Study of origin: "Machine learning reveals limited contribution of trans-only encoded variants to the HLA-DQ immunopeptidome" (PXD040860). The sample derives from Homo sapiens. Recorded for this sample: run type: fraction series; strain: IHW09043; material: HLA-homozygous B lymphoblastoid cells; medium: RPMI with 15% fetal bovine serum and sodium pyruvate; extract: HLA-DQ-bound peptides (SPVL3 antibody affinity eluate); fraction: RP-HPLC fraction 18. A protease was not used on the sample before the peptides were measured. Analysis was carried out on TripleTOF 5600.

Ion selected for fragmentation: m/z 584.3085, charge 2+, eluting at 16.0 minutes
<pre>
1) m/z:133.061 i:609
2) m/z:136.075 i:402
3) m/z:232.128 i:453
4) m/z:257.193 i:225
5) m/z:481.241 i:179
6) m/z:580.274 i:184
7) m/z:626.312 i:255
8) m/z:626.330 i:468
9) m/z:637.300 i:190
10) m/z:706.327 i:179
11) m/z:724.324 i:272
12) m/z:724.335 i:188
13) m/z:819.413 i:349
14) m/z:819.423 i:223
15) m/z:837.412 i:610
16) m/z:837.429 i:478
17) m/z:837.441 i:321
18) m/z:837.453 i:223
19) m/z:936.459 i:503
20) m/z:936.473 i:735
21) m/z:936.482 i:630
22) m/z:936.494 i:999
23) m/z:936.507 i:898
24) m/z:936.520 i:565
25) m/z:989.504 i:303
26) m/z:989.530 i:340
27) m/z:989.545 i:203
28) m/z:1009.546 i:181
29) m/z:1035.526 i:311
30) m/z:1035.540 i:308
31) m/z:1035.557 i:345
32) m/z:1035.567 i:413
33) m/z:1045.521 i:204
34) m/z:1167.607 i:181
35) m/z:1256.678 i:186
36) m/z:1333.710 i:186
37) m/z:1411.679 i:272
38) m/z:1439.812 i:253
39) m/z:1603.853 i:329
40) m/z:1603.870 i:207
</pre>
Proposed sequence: SANLHGGSLVVN, near certain
Explained intensity: 30% | Protein match: Carboxypeptidase D (CPD, O75976) | Location: 667-678 | Organism: Homo sapiens | Neutral mass: 1166.602 Da | Residues whose order the peaks leave open: S1-A2, N3-G6
Assignments: y1+ (133.06); y2+ (232.13); b6+ (580.27); b7+ (637.30); b8-H2O+ (706.33); b8+ (724.34); b9-H2O+ (819.41); b9+ (837.43); b10+ (936.49); y10+ (1009.55); b11+ (1035.56); precursor+ (1167.61)